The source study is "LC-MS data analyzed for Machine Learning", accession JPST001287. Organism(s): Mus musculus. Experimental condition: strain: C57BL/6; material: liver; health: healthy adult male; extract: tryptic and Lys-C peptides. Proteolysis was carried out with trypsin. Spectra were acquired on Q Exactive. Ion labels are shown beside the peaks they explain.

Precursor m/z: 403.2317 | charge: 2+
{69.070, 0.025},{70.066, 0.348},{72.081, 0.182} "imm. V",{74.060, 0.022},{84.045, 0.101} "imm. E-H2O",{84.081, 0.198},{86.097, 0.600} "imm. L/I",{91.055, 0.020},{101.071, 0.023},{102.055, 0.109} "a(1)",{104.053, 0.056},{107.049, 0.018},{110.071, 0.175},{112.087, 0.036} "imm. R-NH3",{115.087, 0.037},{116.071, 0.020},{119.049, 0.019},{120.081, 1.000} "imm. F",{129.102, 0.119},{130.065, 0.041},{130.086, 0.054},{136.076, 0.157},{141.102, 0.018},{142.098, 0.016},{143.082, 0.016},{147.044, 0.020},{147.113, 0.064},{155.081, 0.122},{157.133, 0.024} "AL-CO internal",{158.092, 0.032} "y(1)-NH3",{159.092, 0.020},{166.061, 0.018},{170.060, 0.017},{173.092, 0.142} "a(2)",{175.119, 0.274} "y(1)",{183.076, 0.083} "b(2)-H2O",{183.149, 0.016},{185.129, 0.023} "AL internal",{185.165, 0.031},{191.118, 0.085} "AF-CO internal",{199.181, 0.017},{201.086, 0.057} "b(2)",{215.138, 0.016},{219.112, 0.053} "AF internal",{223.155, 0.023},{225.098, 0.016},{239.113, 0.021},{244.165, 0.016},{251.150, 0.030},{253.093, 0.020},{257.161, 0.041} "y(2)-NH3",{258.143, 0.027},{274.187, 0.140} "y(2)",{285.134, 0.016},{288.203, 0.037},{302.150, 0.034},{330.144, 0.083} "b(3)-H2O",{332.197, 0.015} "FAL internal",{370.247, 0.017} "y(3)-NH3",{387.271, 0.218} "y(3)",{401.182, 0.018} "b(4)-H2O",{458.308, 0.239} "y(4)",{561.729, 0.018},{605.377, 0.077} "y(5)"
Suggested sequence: EAFALVR
Estimated confidence: 99%
Mass error: -0.7 ppm; Share of listed intensity explained: 65%; Cleavages seen: 5 of 6; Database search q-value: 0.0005; Source protein: Alanine--glyoxylate aminotransferase 2, mitochondrial (Agxt2, Q3UEG6); Residues: 304-310